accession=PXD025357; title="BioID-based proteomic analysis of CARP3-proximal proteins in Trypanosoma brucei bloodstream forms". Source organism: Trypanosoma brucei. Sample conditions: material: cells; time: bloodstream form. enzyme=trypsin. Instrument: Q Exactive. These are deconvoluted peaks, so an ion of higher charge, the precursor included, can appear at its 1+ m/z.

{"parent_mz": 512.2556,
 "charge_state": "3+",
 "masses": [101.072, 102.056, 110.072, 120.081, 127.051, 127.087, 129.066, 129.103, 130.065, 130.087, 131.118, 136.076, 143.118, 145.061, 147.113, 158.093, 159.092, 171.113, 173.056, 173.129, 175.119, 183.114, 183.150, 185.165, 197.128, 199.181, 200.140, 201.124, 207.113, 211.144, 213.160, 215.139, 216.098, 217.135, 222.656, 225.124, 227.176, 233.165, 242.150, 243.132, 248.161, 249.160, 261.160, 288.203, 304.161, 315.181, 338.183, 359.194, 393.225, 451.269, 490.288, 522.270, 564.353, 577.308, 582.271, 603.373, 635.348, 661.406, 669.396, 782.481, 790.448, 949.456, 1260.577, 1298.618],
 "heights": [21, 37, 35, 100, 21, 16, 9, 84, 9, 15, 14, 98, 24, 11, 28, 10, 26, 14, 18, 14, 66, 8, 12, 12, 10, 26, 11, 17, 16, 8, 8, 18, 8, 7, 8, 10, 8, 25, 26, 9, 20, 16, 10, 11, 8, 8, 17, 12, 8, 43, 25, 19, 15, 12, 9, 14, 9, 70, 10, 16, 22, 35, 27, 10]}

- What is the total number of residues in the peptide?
  The peptide is 12 residues long.

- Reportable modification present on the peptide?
  No modifications to list.

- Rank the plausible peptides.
  GDEEWKEPLIYR
Estimated confidence: 99%
Competing matches: none found

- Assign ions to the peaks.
  175.119: y(1)+; 338.183: y(2)+; 451.269: y(3)+; 564.353: y(4)+; 661.406: y(5)+; 790.448: y(6)+; 173.056: b(2)+; 158.093: y(1)-NH3+; 145.061: a(2)+; 102.056: imm(E); 136.076: imm(Y); 159.092: imm(W)